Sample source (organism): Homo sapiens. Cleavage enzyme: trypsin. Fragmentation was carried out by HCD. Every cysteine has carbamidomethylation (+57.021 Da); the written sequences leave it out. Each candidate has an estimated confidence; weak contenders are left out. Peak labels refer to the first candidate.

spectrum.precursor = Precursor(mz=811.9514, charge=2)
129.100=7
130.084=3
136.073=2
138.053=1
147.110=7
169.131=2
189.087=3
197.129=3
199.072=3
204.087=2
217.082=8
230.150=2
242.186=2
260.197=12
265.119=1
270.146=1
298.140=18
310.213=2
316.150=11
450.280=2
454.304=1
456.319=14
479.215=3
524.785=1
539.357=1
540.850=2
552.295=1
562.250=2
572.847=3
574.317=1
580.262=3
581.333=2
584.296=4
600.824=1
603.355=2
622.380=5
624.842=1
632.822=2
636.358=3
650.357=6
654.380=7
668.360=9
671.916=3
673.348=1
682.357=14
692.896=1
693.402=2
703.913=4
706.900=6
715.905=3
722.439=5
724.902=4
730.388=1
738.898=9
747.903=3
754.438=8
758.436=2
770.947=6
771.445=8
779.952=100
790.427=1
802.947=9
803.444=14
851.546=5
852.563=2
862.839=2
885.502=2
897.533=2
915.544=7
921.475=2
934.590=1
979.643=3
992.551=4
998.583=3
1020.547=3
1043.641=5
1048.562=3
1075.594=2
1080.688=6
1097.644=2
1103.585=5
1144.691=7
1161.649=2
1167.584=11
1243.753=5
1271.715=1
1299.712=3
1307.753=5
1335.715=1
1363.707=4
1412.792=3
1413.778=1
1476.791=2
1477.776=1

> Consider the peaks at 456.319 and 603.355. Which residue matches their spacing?
gap=147.036; residue=methionine (M) with oxidation; residue mass=147.035

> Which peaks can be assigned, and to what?
y2 (260.20), y4 (456.32), y5 (603.36), y8 (915.54), y9 (1043.64), y10 (1144.69), y10 2+ (572.85), y11 (1307.75), y11 2+ (654.38), y12 2+ (703.91), y13 2+ (754.44), b2 (217.08), b3 (316.15), b4 (479.22), b5 (580.26), b8 (921.48), b9 (1020.55), b10 (1167.58), b10 2+ (584.30), b11 2+ (632.82), b12 (1363.71), b12 2+ (682.36), b13 (1476.79), b13 2+ (738.90), y1-NH3 (130.08), y2-H2O (242.19), y5-CH4SO (539.36), y8-CH4SO (851.55), y9-CH4SO (979.64), y10-CH4SO (1080.69), y10-CH4SO 2+ (540.85), y11-CH4SO (1243.75), y11-CH4SO 2+ (622.38), y12-CH4SO 2+ (671.92), y13-CH4SO 2+ (722.44), b2-H2O (199.07), b3-H2O (298.14), b5-H2O (562.25), b10-CH4SO (1103.59), b12-CH4SO (1299.71), b12-H2O 2+ (673.35), b13-CH4SO (1412.79), b13-NH3 2+ (730.39), a2 (189.09), a9 (992.55), a12 (1335.72), p-CH4SO 2+ (779.95), p-H2O 2+ (802.95), p-NH3 2+ (803.44), int. PV (197.13), int. TK (230.15), int. YT (265.12), int. PVL (310.21), Y immonium (136.07)

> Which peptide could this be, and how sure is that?
DTVYTKGRVM[+15.9949]PVLK
Posterior probability: 0.99
Alternative assignments: none

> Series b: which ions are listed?
b2, b3, b4, b5, b8, b9, b10, b11, b12 and b13.

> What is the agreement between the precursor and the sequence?
Against the calculated m/z of 811.9504, the error is +1.3 ppm.

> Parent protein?
Beta-casein (CSN2, P05814), residues 106 to 119.

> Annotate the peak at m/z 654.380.
The ion observed at m/z 654.380 is y11 2+. It represents the last 11 residues (YTKGRVMPVLK), charge 2+.